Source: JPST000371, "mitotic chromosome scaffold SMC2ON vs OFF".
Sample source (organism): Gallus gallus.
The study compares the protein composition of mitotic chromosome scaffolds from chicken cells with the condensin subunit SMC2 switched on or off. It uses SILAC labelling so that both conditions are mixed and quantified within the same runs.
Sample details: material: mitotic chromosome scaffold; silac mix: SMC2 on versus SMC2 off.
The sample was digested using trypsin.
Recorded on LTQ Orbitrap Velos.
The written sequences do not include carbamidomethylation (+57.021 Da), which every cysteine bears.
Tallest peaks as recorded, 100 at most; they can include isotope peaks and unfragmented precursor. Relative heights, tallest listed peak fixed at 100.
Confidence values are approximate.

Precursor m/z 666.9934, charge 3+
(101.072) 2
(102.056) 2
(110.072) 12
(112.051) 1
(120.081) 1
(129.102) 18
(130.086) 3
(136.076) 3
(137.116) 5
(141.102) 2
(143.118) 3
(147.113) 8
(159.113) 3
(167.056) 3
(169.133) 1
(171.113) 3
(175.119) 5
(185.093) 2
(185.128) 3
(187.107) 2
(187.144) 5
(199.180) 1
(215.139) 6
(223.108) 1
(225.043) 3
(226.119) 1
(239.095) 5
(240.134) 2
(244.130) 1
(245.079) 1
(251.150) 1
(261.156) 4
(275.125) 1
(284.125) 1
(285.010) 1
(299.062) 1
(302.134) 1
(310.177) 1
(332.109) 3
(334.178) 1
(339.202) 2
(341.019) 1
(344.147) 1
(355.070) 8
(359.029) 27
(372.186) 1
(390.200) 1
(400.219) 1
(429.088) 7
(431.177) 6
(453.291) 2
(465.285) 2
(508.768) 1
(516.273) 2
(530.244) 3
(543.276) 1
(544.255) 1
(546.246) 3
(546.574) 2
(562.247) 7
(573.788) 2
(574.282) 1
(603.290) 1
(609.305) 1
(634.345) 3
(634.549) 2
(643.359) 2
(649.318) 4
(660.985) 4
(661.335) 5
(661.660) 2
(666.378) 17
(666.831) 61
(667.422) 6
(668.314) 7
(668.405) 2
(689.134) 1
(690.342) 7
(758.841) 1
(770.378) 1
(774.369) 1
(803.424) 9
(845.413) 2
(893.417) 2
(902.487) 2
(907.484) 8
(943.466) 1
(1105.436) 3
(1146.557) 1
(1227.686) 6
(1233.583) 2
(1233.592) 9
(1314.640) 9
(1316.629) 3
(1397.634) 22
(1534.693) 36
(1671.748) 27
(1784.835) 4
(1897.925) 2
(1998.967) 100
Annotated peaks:
y1: 185.128
y3^2: 171.113
y8: 907.484
y13: 1397.634
y14: 1534.693
y15: 1671.748
y16: 1784.835
y17: 1897.925
b2: 215.139
b4: 465.285
y14-H2O^2: 758.841
a2: 187.144
parent-H2O^3: 660.985
parent: 1998.967
immonium E: 102.056
immonium H: 110.072
Sequence: TLIHHGCGTDAER[+10.0083]AEVGR[+10.0083] [fair, 80%]